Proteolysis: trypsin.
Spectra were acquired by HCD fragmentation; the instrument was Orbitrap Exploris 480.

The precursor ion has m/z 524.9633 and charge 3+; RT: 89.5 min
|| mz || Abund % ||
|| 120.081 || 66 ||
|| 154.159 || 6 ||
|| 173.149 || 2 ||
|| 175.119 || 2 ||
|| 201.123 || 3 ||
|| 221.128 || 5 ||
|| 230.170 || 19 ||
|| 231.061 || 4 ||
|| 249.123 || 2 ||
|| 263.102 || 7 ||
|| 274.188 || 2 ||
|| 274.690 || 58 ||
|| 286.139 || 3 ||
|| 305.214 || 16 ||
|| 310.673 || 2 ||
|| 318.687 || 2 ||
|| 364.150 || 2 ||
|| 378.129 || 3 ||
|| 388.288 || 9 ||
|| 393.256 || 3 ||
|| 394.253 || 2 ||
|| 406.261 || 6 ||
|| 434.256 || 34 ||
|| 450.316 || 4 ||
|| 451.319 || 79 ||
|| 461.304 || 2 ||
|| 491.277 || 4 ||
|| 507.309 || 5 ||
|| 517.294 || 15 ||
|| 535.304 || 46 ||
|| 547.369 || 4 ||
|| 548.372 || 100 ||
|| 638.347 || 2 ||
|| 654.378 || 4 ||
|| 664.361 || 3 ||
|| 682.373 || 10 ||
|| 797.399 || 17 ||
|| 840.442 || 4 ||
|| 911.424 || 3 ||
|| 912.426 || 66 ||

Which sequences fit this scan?
1. [+304.2071]-ETFDDLPK[+304.2071] (0.99)

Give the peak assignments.
548.37: y2, 451.32: y1, 912.43: b5, 120.08: imm(F), 274.69: y2(2+), 535.30: b2, 434.26: b1, 797.40: b4, 305.21: cleaved tag, 517.29: b2-H2O, 682.37: b3, 263.10: int. FD, 406.26: a1, 221.13: int. TF-CO, 507.31: a2, 231.06: int. DD, 654.38: a3, 378.13: int. FDD, 664.36: b3-H2O, 249.12: int. TF, 364.15: int. TFD

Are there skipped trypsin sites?
Zero.

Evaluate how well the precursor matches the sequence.
The expected m/z is 524.9637, making the error -0.7 ppm.

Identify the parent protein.
Ras-related protein Rab-12 (RAB12, Q6IQ22), residues 128 to 135.

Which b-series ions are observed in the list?
b1, b2, b3, b4 and b5.